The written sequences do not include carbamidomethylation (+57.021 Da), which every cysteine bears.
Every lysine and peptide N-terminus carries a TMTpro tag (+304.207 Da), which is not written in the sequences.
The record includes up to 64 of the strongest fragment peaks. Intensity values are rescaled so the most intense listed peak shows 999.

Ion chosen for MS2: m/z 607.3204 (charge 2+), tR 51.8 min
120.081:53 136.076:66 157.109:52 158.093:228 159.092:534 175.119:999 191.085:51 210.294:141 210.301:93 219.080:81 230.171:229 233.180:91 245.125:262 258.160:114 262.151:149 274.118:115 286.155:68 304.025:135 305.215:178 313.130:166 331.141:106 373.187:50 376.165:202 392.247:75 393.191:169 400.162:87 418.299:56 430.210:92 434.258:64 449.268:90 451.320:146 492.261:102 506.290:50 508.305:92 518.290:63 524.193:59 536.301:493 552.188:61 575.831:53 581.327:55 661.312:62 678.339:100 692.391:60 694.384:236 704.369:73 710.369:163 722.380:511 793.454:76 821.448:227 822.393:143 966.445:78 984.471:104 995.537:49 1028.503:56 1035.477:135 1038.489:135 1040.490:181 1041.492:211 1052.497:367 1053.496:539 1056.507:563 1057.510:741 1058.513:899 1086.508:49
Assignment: SGSWVMSR
Estimated confidence: near certain, 99%
Competing matches: none in contention
Modifications: only the fixed ones
Elemental formula: C46[13C]7H85N13[15N]2O15S
Calculated mass: 1212.6246 Da
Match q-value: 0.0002
Observed mass: 1212.626 Da
What each peak is: y1 at 175.119, y2 at 262.151, y3 at 393.191, y4 at 492.261, y5 at 678.339, y7 at 822.393, b1 at 392.247, b2 at 449.268, b3 at 536.301, b4 at 722.380, b5 at 821.448, y1-H2O at 157.109, y1-NH3 at 158.093, y2-NH3 at 245.125, y3-NH3 at 376.165, y5-NH3 at 661.312, b3-H2O at 518.290, b4-H2O at 704.369, a3 at 508.305, a4 at 694.384, a5 at 793.454, int. GSW-H2O at 313.130, int. GSW at 331.141, int. SWV at 373.187, int. GSWV at 430.210, immonium W at 159.092, cleaved tag at 305.215

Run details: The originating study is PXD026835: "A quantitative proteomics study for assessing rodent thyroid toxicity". The analysed material came from Rattus norvegicus. Conditions of this sample: strain: Wistar (RjHan:WI), male; material: liver; fraction: 1. The sample was digested using trypsin. Peptides were fragmented with HCD and the spectra were recorded on Q Exactive HF.